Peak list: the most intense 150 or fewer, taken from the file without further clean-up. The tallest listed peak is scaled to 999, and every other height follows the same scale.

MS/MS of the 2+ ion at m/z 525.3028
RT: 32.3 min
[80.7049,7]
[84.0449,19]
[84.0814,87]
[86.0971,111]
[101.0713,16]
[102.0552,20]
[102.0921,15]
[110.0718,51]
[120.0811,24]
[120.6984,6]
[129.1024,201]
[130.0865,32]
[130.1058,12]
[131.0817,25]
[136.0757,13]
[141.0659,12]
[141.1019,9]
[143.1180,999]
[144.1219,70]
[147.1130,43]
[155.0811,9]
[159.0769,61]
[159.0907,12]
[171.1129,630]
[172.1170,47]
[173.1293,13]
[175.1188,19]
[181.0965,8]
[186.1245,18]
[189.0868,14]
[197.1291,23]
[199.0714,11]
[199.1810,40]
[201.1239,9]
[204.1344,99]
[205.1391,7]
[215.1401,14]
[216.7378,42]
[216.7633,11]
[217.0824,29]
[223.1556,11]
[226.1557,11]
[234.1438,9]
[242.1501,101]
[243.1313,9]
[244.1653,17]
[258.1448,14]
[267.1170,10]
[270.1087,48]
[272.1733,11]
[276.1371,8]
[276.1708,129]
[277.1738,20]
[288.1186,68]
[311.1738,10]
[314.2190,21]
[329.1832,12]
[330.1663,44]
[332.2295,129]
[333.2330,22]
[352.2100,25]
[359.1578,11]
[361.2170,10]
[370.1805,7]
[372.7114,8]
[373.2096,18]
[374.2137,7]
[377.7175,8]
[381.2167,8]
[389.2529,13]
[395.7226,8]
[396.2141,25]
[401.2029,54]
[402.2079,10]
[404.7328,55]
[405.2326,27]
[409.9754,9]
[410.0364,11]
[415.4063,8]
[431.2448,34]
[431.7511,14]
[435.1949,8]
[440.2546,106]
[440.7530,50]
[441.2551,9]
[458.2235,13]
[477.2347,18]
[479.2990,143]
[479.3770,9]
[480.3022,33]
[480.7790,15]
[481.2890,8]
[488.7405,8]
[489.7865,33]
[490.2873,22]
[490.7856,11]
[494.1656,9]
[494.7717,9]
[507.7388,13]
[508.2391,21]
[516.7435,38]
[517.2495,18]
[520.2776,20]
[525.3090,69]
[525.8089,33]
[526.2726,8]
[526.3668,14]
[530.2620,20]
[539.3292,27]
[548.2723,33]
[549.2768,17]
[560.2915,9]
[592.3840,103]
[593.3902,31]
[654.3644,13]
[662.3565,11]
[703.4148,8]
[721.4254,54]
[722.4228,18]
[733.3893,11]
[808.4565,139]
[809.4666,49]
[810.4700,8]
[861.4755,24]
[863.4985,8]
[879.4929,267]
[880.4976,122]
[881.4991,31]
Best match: AVASEIFKGK
Match probability: 99%
PTMs: none | Molecular formula: C48H80N12O14 | Monoisotopic mass: 1048.5917 Da | Error: -0.6 ppm | Bond coverage: 9 of 9 | Protein's organism: Mus musculus | Stretches of unproven order: none
Interpreted peaks:
84.0449: Imm-E-H2O
84.0814: Imm-K-NH3
86.0971: Imm-L/I
102.0552: Imm-E
120.0811: Imm-F
129.1024: y(1)-H2O
130.0865: y(1)-NH3
130.1058: y(1)-H2O iso1
131.0817: internal AS-CO
141.0659: internal AS-H2O
143.1180: a(2)
144.1219: a(2) iso1
147.1130: y(1)
159.0769: internal AS
171.1129: b(2)
172.1170: b(2) iso1
186.1245: y(2)-H2O
189.0868: internal SE-CO
199.0714: internal SE-H2O
204.1344: y(2)
205.1391: y(2) iso1
217.0824: internal SE
242.1501: b(3)
258.1448: internal VAS
270.1087: internal ASE-H2O
276.1708: internal FK
277.1738: internal FK iso1
288.1186: internal ASE
311.1738: b(4)-H2O
314.2190: y(3)-H2O
329.1832: b(4)
330.1663: internal SEI
332.2295: y(3)
333.2330: y(3) iso1
352.2100: y(6)-H2O 2+
361.2170: y(6) 2+
389.2529: internal IFK
395.7226: y(7)-H2O 2+
401.2029: internal ASEI
402.2079: internal ASEI iso1
404.7328: y(7) 2+
405.2326: y(7) 2+ iso1
431.2448: y(8)-H2O 2+
440.2546: y(8) 2+
440.7530: y(8) 2+ iso1
441.2551: y(8) 2+ iso2
458.2235: b(5)
477.2347: internal SEIF
479.2990: y(4)
480.3022: y(4) iso1
480.7790: y(9)-H2O 2+
489.7865: y(9) 2+
490.2873: y(9) 2+ iso1
490.7856: y(9) 2+ iso2
592.3840: y(5)
593.3902: y(5) iso1
703.4148: y(6)-H2O
721.4254: y(6)
722.4228: y(6) iso1
808.4565: y(7)
809.4666: y(7) iso1
810.4700: y(7) iso2
879.4929: y(8)
880.4976: y(8) iso1
881.4991: y(8) iso2

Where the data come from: Organism of origin: Mus musculus. Conditions of this sample: strain: NRAS-mutated mouse melanoma cells; material: cultured melanoma cells; medium: HAM F-12 with 10% fetal bovine serum; extract: anti-ARAF immunoprecipitation, on-bead tryptic digest. The proteins were cleaved with trypsin. Instrument used: Q Exactive HF-X. Fragmentation used: HCD.